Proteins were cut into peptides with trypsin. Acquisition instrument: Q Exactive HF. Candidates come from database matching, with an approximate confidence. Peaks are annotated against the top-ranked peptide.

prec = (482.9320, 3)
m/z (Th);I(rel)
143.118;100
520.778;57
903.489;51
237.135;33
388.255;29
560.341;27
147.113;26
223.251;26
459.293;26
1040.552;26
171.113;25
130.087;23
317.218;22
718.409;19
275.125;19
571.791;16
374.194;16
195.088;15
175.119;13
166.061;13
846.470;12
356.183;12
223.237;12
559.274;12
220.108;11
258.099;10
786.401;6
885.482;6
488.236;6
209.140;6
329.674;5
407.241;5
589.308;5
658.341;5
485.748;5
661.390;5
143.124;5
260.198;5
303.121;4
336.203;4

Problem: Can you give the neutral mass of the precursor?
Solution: It comes to 1445.774 Da, via (m/z − 1.00728) × 3.

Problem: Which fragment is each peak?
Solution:
130.087	y1-NH3
143.118	a2
147.113	y1
171.113	b2
195.088	int(HG)
209.140	int(VH-CO)
237.135	int(VH)
260.198	y2
275.125	int(HH)
317.218	y3
329.674	b7^2
336.203	int(VVH)
374.194	int(VHH)
388.255	y4
407.241	b4
459.293	y5
485.748	b11-H2O^2
520.778	y12^2
560.341	y6
589.308	y13^2
658.341	b7
661.390	y7
718.409	y8
786.401	b9
846.470	y10
885.482	y11-H2O
903.489	y11
1040.552	y12

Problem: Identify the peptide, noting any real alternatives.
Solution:
* AVVHHGGAGTTAAGLK, confident, 99%

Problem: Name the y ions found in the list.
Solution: y1, y2, y3, y4, y5, y6, y7, y8, y10, y11, y12 and y13.

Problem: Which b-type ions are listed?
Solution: b2, b4, b7 and b9.

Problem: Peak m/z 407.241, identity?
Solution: The ion at m/z 407.241 is b4, corresponding to the first 4 residues (AVVH), charge 1+.

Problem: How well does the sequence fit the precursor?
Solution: Using the theoretical m/z of 482.9319, one obtains an error of +0.2 ppm.